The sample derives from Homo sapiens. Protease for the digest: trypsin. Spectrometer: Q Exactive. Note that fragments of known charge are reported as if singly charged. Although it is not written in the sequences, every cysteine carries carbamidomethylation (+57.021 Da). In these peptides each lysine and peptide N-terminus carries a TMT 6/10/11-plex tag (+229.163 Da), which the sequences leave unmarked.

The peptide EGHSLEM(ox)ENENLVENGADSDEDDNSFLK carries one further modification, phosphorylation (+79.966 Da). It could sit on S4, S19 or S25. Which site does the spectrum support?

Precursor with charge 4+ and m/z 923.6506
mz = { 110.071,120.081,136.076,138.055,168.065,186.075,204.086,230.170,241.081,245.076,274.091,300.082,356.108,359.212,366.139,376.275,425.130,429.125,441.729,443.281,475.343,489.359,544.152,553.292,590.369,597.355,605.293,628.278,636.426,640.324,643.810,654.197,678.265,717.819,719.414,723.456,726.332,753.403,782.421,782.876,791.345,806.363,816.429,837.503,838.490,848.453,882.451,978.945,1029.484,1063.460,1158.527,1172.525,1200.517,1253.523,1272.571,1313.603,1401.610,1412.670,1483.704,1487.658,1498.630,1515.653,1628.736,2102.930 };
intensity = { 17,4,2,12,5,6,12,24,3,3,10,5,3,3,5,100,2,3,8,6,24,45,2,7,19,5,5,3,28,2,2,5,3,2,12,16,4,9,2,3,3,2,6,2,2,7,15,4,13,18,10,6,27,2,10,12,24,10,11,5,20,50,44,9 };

Judged by y4 at 723.456 and y5 at 837.503, the fit is to S19 and not to S25. There is a fit between b10 at 1401.610, b11 at 1515.653 and b12 at 1628.736 and S19, and none between b10 at 1401.610, b11 at 1515.653 and b12 at 1628.736 and S4. The answer is S19, corresponding to EGHSLEM(ox)ENENLVENGADS(ph)DEDDNSFLK.

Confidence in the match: strong, 90%
Peak identities: H immonium = 110.071 | F immonium = 120.081 | whole tag = 230.170 | internal DE = 245.076 | b1 = 359.212 | y1 = 376.275 | b6(2+) = 441.729 | y2 = 489.359 | b3 = 553.292 | b9-NH3(2+) = 628.278 | y3 = 636.426 | b4 = 640.324 | y4 = 723.456 | b5 = 753.403 | b12-NH3(2+) = 806.363 | y5 = 837.503 | b6 = 882.451 | b7 = 1029.484 | b8 = 1158.527 | b9 = 1272.571 | b10 = 1401.610 | a11 = 1487.658 | b11-NH3 = 1498.630 | b11 = 1515.653 | b12 = 1628.736